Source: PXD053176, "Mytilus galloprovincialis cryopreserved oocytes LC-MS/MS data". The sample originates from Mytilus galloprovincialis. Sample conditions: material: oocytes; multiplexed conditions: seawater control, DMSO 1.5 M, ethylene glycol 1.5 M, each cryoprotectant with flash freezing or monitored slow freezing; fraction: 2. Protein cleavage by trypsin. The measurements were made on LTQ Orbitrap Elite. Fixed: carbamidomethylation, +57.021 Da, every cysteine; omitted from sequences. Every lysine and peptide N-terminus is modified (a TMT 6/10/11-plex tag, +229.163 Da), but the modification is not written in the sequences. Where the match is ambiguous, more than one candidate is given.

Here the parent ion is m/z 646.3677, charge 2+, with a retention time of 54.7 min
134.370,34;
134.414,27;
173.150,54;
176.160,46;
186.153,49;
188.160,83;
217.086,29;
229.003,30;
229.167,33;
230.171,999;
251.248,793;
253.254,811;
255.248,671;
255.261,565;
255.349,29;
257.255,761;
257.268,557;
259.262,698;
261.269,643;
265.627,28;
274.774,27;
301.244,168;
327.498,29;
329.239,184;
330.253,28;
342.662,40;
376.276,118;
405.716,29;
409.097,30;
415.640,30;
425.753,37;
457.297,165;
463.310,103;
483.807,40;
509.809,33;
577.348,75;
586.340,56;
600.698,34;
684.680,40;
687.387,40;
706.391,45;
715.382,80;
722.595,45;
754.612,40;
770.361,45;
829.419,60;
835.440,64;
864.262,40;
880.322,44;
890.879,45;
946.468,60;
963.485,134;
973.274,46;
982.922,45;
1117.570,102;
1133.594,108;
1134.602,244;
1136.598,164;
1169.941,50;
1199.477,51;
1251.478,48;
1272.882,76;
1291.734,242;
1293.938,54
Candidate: VQEENSK
Conf.: 0.90
Modifications: only the fixed ones; Molecular formula: C49[13C]8H96N12[15N]2O19; Mass error: +1.8 ppm; Intensity explained: 23%; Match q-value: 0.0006; Order not fixed by the main ion series: none
Interpreted peaks:
m/z 230.17: tag ion
m/z 329.24: b1
m/z 301.24: a1
m/z 457.30: b2
m/z 963.49: y6
m/z 376.28: y1
m/z 463.31: y2
m/z 715.38: b4
m/z 577.35: y3
m/z 835.44: y5
m/z 829.42: b5
m/z 946.47: y6-NH3
m/z 586.34: b3
m/z 706.39: y4
m/z 687.39: a4